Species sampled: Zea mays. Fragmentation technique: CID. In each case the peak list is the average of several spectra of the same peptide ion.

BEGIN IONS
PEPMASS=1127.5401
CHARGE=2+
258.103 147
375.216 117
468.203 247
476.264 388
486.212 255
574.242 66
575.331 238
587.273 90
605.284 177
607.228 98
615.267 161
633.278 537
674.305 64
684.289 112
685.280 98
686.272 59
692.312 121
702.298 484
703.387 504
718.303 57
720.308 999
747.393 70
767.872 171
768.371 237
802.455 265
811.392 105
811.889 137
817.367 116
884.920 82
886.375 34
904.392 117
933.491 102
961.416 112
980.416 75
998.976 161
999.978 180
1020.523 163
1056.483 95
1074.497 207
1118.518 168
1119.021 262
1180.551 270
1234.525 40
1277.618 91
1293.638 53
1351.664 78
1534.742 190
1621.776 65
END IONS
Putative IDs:
1. EQLDFSPSGIC(cam)SMVQVTDLK (confidence 99%)
Elemental formula: C96H156N24O34S2; Calculated mass: 2253.0657 Da; Matched intensity: 87%
Ion assignments: 258.103 (b(2)), 375.216 (y(3)), 468.203 (b(4)-H2O), 476.264 (y(4)), 486.212 (b(4)), 575.331 (y(5)), 605.284 (a(5)), 615.267 (b(5)-H2O), 633.278 (b(5)), 692.312 (a(6)), 702.298 (b(6)-H2O), 703.387 (y(6)), 720.308 (b(6)), 767.872 (y(14)(2+)), 768.371 (y(14)(2+) 13C), 802.455 (y(7)), 811.392 (y(15)(2+)), 811.889 (y(15)(2+) 13C), 817.367 (b(7)), 884.920 (y(16)(2+)), 886.375 (b(8)-H2O), 904.392 (b(8)), 933.491 (y(8)), 961.416 (b(9)), 998.976 (y(18)(2+)), 1020.523 (y(9)), 1056.483 (b(10)-H2O), 1074.497 (b(10)), 1118.518 (precursor-H2O(2+)), 1119.021 (precursor-NH3(2+)), 1180.551 (y(10)), 1234.525 (b(11)), 1293.638 (y(11)), 1534.742 (y(14)), 1621.776 (y(15))